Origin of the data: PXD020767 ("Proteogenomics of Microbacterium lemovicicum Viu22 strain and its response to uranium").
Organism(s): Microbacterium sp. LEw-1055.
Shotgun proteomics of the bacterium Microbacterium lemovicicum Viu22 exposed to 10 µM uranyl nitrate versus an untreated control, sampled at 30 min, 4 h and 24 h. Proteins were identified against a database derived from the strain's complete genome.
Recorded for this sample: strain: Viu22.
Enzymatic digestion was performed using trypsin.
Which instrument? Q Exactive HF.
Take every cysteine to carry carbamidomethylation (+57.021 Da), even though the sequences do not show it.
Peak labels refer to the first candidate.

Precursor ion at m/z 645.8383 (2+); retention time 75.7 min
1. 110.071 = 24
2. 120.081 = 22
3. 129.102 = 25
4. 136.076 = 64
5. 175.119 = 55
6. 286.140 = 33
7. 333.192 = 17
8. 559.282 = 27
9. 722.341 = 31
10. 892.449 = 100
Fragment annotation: 175.119 = y(1) +R; 333.192 = y(3) +GT; 559.282 = y(5) +PE; 722.341 = y(6) +Y; 892.449 = y(8) +GI; 286.140 = b(3) +GDL; 136.076 = Y immonium
ID: GDLLGIYPEGTR
Probability correct: 99%
Modified residues: none | Theoretical neutral mass: 1289.6616 Da | Matched intensity: 82% | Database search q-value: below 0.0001 | Source protein: 1-acyl-sn-glycerol-3-phosphate acyltransferase (NMQ05_07100, A0ACD4BAP8) | Precursor neutral mass: 1289.662 Da